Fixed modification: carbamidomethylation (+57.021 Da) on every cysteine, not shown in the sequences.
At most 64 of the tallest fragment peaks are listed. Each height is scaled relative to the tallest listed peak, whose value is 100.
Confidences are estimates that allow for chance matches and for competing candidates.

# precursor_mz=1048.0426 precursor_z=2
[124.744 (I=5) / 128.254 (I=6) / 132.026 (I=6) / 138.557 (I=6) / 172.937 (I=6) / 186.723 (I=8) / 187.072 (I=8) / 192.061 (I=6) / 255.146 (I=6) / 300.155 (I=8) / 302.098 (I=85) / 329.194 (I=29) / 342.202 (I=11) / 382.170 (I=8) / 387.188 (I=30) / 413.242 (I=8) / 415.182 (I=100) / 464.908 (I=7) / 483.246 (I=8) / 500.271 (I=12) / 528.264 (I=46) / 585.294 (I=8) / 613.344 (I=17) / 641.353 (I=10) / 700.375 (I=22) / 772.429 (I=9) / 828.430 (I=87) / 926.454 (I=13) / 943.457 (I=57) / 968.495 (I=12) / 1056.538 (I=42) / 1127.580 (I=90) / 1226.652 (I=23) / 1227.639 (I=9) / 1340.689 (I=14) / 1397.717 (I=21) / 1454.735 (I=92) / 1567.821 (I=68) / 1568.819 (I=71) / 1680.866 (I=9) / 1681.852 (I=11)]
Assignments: y3 329.194; y6 613.344; y7 700.375; y9 828.430; y10 943.457; y11 1056.538; y12 1127.580; y13 1226.652; y14 1340.689; y15 1397.717; y16 1454.735; y17 1567.821; b2 187.072; b3 302.098; b4 415.182; b5 528.264; b6 641.353; b10 968.495; y2-NH3 255.146; a4 387.188; a5 500.271; internal ADL 300.155; internal DLI 342.202; internal ADLI 413.242; y17 M+1 1568.819
Peptide: DADLILGGNVAIDGASGQVGPR
Assignment confidence: 0.99
Also possible: n/a
PTMs: none
Formula: C88H147N27O32
Intensity explained: 89%

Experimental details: The digestion used trypsin. The instrument was Q Exactive HF, and the fragmentation method was HCD.